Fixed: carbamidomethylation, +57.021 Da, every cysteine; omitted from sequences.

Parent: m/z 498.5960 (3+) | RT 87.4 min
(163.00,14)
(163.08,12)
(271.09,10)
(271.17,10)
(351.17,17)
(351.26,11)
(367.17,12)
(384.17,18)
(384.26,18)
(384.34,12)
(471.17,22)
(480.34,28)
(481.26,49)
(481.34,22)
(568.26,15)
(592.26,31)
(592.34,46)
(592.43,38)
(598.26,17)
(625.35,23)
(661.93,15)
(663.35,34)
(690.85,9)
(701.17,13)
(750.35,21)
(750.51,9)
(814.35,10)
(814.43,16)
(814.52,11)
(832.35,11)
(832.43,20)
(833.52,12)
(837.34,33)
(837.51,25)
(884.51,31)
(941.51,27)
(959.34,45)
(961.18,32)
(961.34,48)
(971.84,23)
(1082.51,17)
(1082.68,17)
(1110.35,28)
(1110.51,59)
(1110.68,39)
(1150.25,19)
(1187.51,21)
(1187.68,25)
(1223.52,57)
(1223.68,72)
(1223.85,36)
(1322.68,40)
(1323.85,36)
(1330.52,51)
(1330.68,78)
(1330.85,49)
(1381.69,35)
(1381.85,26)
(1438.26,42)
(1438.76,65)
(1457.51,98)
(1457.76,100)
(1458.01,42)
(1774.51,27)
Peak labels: 271.09 [b3] | 351.17 [y3] | 384.26 [b4] | 471.17 [b5] | 480.34 [b10²⁺] | 592.34 [y6] | 661.93 [y13²⁺] | 663.35 [y7] | 750.35 [y8] | 814.35 [b8-NH3] | 837.34 [y9] | 941.51 [b10-H2O] | 959.34 [b10] | 1110.51 [y11] | 1223.68 [y12] | 1322.68 [y13] | 1323.85 [y13+i]
Best candidate: GNVLSWSSAGAIGFK (secure)
Mods: none
Explained intensity: 27%
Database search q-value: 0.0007
Observed mass: 1492.766 Da
Stretches of unproven order: G1-N2, A11-I12, G13-K15

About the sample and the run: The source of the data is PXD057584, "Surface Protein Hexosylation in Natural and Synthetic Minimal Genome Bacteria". The study covers Mycoplasmoides genitalium G37 and Mycoplasma mycoides subsp. capri str. GM12. Peptides were produced with trypsin as the protease. For these measurements the instrument was LTQ Orbitrap Velos Pro. The fragment scans are low resolution (about ±0.5 m/z).